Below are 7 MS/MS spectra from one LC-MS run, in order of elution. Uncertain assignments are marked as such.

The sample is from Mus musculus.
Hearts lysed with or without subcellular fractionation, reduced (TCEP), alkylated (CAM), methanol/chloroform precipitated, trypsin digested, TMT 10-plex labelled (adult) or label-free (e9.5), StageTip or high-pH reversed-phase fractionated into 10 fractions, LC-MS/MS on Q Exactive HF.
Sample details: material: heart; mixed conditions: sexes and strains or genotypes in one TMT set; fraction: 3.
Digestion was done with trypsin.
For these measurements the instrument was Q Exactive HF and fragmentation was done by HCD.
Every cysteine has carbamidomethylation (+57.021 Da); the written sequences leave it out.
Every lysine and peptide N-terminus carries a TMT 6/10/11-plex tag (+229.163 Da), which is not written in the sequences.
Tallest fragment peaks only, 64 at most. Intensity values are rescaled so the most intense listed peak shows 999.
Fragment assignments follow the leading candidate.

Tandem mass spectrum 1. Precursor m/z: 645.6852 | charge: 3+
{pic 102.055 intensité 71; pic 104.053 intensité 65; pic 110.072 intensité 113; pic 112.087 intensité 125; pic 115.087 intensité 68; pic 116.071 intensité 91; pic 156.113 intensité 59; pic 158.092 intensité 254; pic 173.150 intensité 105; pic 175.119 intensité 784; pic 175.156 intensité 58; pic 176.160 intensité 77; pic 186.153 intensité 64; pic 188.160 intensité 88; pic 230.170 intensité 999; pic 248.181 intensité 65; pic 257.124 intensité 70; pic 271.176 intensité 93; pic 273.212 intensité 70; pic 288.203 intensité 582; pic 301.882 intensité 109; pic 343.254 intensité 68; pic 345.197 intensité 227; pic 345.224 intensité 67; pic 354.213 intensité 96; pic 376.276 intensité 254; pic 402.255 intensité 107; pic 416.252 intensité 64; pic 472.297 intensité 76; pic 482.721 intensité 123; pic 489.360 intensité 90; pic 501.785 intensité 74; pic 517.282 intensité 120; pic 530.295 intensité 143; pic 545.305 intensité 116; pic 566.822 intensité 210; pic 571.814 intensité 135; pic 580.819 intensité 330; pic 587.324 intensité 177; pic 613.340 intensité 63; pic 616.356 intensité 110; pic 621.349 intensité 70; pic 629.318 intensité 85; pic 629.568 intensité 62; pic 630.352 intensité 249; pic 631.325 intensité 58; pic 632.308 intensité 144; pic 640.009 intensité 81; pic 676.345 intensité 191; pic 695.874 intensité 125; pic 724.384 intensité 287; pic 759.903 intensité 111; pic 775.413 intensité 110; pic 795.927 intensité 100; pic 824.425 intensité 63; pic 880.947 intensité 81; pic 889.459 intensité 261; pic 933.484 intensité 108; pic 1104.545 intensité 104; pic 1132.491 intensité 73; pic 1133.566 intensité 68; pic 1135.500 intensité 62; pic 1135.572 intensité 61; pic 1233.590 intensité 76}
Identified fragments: 175.119: y1 +R, 288.203: y2 +L, 545.305: y5 +GAE, 676.345: y6 +M, 775.413: y7 +V, 933.484: y9 +GT, 1104.545: y11 +GN, 1233.590: y12 +E, 795.927: y13²⁺ +K, 345.197: b1 +D, 416.252: b3²⁺ +KE, 501.785: b5²⁺ +GN, 530.295: b6²⁺ +G, 580.819: b7²⁺ +T, 630.352: b8²⁺ +V, 695.874: b9²⁺ +M, 724.384: b10²⁺ +G, 759.903: b11²⁺ +A, 824.425: b12²⁺ +E, 158.092: y1-NH3, 271.176: y2-NH3, 571.814: b7-H2O²⁺, 621.349: b8-H2O²⁺, 640.009: parent-NH3³⁺, 102.055: Imm-E, 104.053: Imm-M, 112.087: Imm-R-NH3, 230.170: cleaved tag
Best hit: DKEGNGTVMGAELR
Confidence: 90%
Other possibilities: DKEGNGTVMGAEIR - 5%
Mass alone cannot separate the I and L versions.
Cleavages seen: 12 of 13
Termini: one end was not made by the enzyme

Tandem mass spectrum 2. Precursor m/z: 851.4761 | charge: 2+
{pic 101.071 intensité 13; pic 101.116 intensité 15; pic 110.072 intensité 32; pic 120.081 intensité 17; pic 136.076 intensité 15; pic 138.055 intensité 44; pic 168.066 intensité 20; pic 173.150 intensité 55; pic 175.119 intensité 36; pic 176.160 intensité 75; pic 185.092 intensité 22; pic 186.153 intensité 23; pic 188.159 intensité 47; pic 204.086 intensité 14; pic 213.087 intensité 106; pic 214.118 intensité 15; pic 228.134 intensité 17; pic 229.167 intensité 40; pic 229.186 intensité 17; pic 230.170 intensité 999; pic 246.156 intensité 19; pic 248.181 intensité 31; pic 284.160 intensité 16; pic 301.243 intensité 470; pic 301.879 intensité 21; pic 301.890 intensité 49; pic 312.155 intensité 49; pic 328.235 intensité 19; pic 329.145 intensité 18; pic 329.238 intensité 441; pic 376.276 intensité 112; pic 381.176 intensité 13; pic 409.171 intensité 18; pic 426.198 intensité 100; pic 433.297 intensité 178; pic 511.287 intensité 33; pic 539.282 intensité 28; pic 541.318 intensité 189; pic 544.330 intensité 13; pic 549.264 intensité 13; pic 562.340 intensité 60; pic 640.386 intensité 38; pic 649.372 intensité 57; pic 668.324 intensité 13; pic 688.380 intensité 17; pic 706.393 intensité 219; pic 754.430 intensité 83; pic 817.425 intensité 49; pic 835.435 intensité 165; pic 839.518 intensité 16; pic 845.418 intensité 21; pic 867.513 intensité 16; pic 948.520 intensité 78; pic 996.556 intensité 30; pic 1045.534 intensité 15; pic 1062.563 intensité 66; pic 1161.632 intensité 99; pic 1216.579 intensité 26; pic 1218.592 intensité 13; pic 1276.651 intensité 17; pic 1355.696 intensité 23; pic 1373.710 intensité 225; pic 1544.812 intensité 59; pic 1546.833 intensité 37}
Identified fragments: 376.276: y1 +K, 433.297: y2 +G, 562.340: y3 +E, 649.372: y4 +S, 706.393: y5 +G, 835.435: y6 +E, 948.520: y7 +I, 1062.563: y8 +N, 1161.632: y9 +V, 1276.651: y10 +D, 1373.710: y11 +P, 329.238: b1 +V, 541.318: b3 +PD, 640.386: b4 +V, 754.430: b5 +N, 867.513: b6 +I, 996.556: b7 +E, 544.330: y3-H2O, 688.380: y5-H2O, 817.425: y6-H2O, 1045.534: y8-NH3, 1355.696: y11-H2O, 301.243: a1, 839.518: a6, 185.092: internal PD-CO, 213.087: internal PD, 214.118: internal VN, 228.134: internal NI, 312.155: internal PDV, 329.145: internal DVN, 426.198: internal PDVN, 539.282: internal PDVNI, 668.324: internal PDVNIE, 230.170: cleaved tag
Best hit: VPDVNIEGSEGK
Confidence: 75%

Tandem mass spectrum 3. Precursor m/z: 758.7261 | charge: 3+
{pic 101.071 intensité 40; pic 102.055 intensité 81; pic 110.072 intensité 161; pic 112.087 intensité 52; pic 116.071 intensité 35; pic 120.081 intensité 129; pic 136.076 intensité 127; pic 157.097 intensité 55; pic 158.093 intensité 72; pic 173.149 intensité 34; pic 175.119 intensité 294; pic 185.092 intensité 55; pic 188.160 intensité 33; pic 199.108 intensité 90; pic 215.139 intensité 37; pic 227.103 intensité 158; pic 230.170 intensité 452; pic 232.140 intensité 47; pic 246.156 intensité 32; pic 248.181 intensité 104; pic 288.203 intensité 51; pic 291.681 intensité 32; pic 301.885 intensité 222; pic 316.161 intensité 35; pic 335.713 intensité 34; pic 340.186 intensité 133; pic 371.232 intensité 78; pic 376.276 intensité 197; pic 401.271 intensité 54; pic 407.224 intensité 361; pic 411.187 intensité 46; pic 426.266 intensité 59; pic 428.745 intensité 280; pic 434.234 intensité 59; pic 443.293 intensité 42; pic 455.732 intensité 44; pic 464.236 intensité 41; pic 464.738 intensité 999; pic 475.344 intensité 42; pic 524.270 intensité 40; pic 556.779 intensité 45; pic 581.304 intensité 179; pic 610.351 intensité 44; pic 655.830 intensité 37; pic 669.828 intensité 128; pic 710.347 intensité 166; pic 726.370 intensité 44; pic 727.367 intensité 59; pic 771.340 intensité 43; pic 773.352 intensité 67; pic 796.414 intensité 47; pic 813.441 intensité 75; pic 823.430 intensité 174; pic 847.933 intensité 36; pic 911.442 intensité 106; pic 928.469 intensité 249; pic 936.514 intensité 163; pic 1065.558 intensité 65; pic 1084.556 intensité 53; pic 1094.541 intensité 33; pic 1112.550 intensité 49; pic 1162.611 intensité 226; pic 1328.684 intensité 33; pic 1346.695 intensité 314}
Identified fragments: 175.119: y1 +R, 246.156: y2 +A, 434.234: y4 +TS, 581.304: y5 +F, 710.347: y6 +E, 823.430: y7 +L, 936.514: y8 +L, 1065.558: y9 +E, 1162.611: y10 +P, 1346.695: y12 +PS, 443.293: b2 +GR, 813.441: b6, 407.224: b6²⁺, 928.469: b7 +D, 464.738: b7²⁺, 1112.550: b9 +PS, 556.779: b9²⁺, 669.828: b11²⁺ +PE, 726.370: b12²⁺ +L, 158.093: y1-NH3, 316.161: y3-NH3, 1328.684: y12-H2O, 426.266: b2-NH3, 610.351: b4-NH3, 796.414: b6-NH3, 911.442: b7-NH3, 455.732: b7-H2O²⁺, 1094.541: b9-H2O, 1084.556: a9, 157.097: internal PS-CO, 185.092: internal PS, 199.108: internal PE-CO, 227.103: internal PE, 340.186: internal PEL, 411.187: internal PSPE, 524.270: internal PSPEL, 102.055: Imm-E, 112.087: Imm-R-NH3, 120.081: Imm-F, 230.170: cleaved tag
Best hit: GRPSADDPSPELLEFTSAR
Confidence: 99%
Cleavages seen: 12 of 18
Organism: Mus musculus
Termini: one end was not made by the enzyme

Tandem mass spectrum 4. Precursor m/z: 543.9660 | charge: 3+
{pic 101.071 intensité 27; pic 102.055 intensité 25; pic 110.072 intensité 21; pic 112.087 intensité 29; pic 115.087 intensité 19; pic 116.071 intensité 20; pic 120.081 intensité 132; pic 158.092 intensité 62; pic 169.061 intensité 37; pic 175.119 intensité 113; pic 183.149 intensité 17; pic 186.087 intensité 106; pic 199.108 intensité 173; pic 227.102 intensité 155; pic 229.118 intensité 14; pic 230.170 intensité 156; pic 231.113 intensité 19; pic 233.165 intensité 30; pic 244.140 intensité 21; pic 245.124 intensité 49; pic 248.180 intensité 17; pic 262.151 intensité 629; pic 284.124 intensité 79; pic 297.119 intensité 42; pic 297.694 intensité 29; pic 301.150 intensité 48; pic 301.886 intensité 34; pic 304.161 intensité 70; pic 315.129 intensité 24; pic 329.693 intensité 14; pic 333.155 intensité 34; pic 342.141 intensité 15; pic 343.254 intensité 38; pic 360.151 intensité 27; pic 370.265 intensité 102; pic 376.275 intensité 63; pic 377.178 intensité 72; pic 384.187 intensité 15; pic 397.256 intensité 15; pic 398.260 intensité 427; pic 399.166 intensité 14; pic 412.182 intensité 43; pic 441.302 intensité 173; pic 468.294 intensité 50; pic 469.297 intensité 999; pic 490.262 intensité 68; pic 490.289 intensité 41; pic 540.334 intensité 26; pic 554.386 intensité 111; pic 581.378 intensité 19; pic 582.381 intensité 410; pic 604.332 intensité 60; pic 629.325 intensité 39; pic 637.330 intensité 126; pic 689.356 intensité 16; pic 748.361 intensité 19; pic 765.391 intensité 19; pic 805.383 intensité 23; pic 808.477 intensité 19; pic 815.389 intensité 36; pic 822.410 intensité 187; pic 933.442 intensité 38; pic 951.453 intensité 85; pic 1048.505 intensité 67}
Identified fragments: 175.119: y1 +R, 262.151: y2 +S, 377.178: y3 +D, 490.262: y4 +I, 637.330: y5 +F, 765.391: y6 +Q, 822.410: y7 +G, 951.453: y8 +E, 1048.505: y9 +P, 398.260: b2 +PA, 469.297: b3 +A, 582.381: b4 +I, 808.477: b6 +PE, 158.092: y1-NH3, 244.140: y2-H2O, 245.124: y2-NH3, 360.151: y3-NH3, 748.361: y6-NH3, 805.383: y7-NH3, 933.442: y8-H2O, 370.265: a2, 441.302: a3, 554.386: a4, 186.087: internal GQ, 199.108: internal PE-CO, 227.102: internal PE, 229.118: internal ID, 284.124: internal PEG, 297.119: internal EGQ-H2O, 315.129: internal EGQ, 333.155: internal GQF, 412.182: internal PEGQ, 101.071: Imm-Q, 102.055: Imm-E, 112.087: Imm-R-NH3, 120.081: Imm-F, 230.170: cleaved tag
Best hit: PAAIPEGQFIDSR
Confidence: 99%
Cleavages seen: 11 of 12
Termini: one end was not made by the enzyme

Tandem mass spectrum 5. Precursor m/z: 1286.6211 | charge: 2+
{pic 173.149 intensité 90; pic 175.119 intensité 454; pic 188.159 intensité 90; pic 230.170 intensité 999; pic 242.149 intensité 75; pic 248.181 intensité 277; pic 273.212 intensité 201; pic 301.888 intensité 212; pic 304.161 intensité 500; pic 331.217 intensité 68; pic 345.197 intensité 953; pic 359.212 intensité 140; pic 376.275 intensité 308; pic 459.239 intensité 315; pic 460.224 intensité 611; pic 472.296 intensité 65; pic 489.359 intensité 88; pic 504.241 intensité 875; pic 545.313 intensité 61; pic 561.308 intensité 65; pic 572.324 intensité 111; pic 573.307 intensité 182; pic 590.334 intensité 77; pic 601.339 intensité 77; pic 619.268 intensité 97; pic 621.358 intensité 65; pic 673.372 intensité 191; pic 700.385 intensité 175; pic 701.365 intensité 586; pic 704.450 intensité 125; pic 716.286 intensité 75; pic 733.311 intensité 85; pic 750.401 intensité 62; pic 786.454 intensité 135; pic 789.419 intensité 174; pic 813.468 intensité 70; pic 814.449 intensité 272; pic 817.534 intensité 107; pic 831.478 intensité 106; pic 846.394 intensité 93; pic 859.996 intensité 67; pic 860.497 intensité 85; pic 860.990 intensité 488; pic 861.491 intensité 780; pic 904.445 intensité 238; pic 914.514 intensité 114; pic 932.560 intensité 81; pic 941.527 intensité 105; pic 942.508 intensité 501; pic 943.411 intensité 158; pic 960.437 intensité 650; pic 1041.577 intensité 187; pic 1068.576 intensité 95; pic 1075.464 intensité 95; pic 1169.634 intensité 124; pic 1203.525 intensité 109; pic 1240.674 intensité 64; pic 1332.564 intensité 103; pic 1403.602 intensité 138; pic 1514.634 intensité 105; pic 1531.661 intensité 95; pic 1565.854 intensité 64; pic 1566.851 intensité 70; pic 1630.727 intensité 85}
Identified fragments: 175.119: y1 +R, 304.161: y2 +E, 504.241: y4 +AE, 619.268: y5 +D, 733.311: y6 +N, 846.394: y7 +L, 960.437: y8 +N, 1075.464: y9 +D, 1203.525: y10 +Q, 1332.564: y11 +E, 1403.602: y12 +A, 1531.661: y13 +Q, 1630.727: y14 +V, 345.197: b1 +N(deam), 460.224: b2 +D, 573.307: b3 +L, 701.365: b4 +Q, 814.449: b5 +L, 942.508: b6 +Q, 1041.577: b7 +V, 1169.634: b8 +Q, 1240.674: b9 +A, 716.286: y6-NH3, 943.411: y8-NH3, 1514.634: y13-NH3, 545.313: a3, 673.372: a4, 786.454: a5, 914.514: a6, 242.149: internal LQ, 230.170: cleaved tag
Best hit: N(deam)DLQLQVQAEQDNLNDAEER
Confidence: 99%
Cleavages seen: 18 of 19
Organism: Mus musculus

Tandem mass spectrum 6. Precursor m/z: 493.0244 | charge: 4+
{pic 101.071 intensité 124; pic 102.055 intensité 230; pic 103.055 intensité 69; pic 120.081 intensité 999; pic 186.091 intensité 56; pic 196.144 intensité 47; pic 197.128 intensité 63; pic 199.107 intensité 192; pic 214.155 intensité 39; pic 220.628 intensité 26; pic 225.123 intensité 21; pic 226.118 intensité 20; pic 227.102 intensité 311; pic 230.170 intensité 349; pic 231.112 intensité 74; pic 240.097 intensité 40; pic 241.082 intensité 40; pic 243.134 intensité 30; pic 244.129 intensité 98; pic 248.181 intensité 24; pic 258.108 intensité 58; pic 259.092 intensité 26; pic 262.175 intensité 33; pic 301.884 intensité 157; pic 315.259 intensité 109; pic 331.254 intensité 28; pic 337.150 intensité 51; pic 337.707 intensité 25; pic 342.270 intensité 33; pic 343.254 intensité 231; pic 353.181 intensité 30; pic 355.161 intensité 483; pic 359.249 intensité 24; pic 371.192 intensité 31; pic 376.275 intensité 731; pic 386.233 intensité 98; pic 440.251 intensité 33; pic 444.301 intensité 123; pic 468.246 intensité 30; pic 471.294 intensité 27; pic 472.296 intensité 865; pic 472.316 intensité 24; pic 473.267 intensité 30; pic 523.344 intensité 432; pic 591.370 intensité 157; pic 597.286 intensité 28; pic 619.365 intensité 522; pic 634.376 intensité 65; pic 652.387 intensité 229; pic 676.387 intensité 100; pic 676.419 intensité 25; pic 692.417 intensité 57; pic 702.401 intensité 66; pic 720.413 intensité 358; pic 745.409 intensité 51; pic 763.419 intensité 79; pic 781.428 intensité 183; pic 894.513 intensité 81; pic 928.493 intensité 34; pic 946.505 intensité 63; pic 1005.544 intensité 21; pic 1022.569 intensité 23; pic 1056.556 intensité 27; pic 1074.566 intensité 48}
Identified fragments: 376.275: y1 +K, 523.344: y2 +F, 262.175: y2²⁺, 652.387: y3 +E, 781.428: y4 +E, 894.513: y5 +I, 1022.569: y6 +Q, 343.254: b1 +I, 472.296: b2 +E, 619.365: b3 +F, 720.413: b4 +T, 946.505: b6 +PE, 1074.566: b7 +Q, 359.249: y1-NH3, 634.376: y3-H2O, 763.419: y4-H2O, 1005.544: y6-NH3, 702.401: b4-H2O, 928.493: b6-H2O, 1056.556: b7-H2O, 315.259: a1, 444.301: a2, 591.370: a3, 692.417: a4, 199.107: internal TP, 225.123: internal IE-H2O, 227.102: internal PE, 240.097: internal EQ-H2O, 241.082: internal EE-H2O, 243.134: internal IE, 258.108: internal EQ, 259.092: internal EE, 337.150: internal PEQ-H2O, 353.181: internal EQI-H2O, 355.161: internal PEQ, 371.192: internal EQI, 468.246: internal PEQI, 597.286: internal PEQIE, 101.071: Imm-Q, 102.055: Imm-E, 120.081: Imm-F, 230.170: cleaved tag
Best hit: IEFTPEQIEEFK with an M+1 precursor
Confidence: 99%
Cleavages seen: 10 of 11
Organism: Mus musculus

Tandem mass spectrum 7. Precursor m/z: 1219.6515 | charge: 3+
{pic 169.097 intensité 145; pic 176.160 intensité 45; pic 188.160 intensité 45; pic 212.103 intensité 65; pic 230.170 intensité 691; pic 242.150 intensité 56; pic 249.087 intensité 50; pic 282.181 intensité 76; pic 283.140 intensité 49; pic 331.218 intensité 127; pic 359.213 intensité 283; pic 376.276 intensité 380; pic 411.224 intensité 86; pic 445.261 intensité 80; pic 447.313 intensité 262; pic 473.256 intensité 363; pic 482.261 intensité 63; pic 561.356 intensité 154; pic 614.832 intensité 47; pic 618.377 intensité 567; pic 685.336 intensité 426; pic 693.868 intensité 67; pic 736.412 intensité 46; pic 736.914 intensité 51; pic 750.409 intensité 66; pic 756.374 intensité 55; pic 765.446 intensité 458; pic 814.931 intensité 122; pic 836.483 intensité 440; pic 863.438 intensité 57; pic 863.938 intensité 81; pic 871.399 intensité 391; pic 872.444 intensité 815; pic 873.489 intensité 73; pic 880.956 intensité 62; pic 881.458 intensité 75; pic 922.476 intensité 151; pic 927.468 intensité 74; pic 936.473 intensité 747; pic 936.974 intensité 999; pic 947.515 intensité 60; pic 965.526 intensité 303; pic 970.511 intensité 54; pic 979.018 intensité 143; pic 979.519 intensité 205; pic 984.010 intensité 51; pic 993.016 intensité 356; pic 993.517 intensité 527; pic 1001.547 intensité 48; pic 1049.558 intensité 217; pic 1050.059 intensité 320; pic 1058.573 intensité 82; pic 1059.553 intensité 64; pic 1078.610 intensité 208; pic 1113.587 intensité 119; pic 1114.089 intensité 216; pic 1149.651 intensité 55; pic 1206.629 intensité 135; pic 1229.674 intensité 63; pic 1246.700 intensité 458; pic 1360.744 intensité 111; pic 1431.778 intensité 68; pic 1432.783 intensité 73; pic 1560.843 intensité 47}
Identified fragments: 376.276: y1 +K, 447.313: y2 +A, 561.356: y3 +N, 618.377: y4 +G, 765.446: y5 +F, 836.483: y6 +A, 965.526: y7 +E, 1078.610: y8 +L, 1149.651: y9 +A, 1246.700: y10 +P, 1360.744: y11 +N, 1431.778: y12 +A, 359.213: b1 +E, 473.256: b2 +N, 685.336: b4 +PN(deam), 756.374: b5 +A, 947.515: y7-H2O, 1229.674: y10-NH3, 1206.629: y21-NH3²⁺, 863.438: b12-NH3²⁺, 927.468: b13-NH3²⁺, 984.010: b14-NH3²⁺, 331.218: a1, 445.261: a2, 169.097: internal PA, 212.103: internal NP, 242.150: internal QI, 282.181: internal PAL, 283.140: internal ANP, 411.224: internal PALE, 482.261: internal PALEA, 230.170: cleaved tag, 863.938: b12-NH3²⁺+i, 1432.783: y12+i
Best hit: ENPN(deam)ANKGTLEDQIIQANPALEAFGNAK with an M+1 precursor
Confidence: 90%
Cleavages seen: 16 of 27
Organism: Mus musculus